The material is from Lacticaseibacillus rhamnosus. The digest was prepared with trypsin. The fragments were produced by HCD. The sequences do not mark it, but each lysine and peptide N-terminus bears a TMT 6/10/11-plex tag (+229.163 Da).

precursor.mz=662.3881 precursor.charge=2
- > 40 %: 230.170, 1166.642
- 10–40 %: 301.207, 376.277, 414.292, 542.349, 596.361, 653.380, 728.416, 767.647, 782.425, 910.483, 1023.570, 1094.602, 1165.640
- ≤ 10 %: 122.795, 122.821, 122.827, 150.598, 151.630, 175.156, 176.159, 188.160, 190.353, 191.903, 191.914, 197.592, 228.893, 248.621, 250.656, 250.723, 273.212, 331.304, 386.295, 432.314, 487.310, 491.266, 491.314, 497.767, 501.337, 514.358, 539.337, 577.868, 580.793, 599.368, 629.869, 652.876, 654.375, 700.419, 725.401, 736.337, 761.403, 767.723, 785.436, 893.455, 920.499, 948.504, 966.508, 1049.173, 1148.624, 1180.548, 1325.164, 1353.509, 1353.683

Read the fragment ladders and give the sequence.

For precursor m/z 662.3881 and charge 2+: neutral mass 1322.762 Da.

y ladder from the C-terminus, baseline water + proton = 19.018:
y1 376.277: +357.259 = K(+229.16)
y2 539.337: +163.060 = Y
y3 596.361: +57.024 = G
y4 725.401: +129.040 = E
y5 782.425: +57.024 = G
y6 910.483: +128.058 = Q
y7 1023.570: +113.087 = L/I
MH+ exceeds the last y ion by 300.20, corresponding to A with the terminal +229.16

b-ion series, N-terminus onward, starting at 1.007 (a proton):
b1 301.207: +300.200 = A with the terminal +229.16
b2 414.292: +113.085 = L/I
b3 542.349: +128.057 = Q
b4 599.368: +57.019 = G
b5 728.416: +129.048 = E
b6 785.436: +57.020 = G
b7 948.504: +163.068 = Y
Step from the last b ion to MH+ less water: 357.25 = K(+229.16)

The matching sequence is AIQGEGYK, which has a calculated mass of 1322.760 Da. Telling L from I takes more than these masses.

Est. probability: 0.99
Marked peaks:
* 230.170 = cleaved tag
* 273.212 = a1
* 301.207 = b1
* 376.277 = y1
* 386.295 = a2
* 414.292 = b2
* 514.358 = a3
* 539.337 = y2
* 542.349 = b3
* 596.361 = y3
* 599.368 = b4
* 653.380 = precursor-H2O++
* 700.419 = a5
* 725.401 = y4
* 728.416 = b5
* 782.425 = y5
* 785.436 = b6
* 893.455 = y6-NH3
* 910.483 = y6
* 920.499 = a7
* 948.504 = b7
* 1023.570 = y7